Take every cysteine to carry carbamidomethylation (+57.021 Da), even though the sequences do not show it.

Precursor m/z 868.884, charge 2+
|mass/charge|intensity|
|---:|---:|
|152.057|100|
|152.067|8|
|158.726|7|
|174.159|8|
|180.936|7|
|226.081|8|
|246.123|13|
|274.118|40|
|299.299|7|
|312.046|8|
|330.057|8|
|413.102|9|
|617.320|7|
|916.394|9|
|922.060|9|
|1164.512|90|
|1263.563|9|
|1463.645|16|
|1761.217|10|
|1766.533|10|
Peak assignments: 1164.512 y10 | 1263.563 y11 +V | 1463.645 y13 +AE | 274.118 b2 +SW | 916.394 y8-H2O | 246.123 a2
Candidates, best first:
1. SWAEVTEEDDELASR (60%)

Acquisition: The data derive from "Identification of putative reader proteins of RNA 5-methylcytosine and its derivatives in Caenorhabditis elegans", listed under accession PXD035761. The sample was sourced from Caenorhabditis elegans. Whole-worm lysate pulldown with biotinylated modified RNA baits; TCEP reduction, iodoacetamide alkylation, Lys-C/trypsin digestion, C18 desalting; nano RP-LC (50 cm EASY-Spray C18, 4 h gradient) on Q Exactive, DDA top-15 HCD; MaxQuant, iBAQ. Sample conditions: material: whole worm lysate, RNA bait pulldown; time: gravid adult; medium: NGM plates with E. coli HB101. The digestion used trypsin. Instrument for these spectra: Q Exactive. Fragment peaks have been charge-reduced to 1+ wherever their charge could be determined.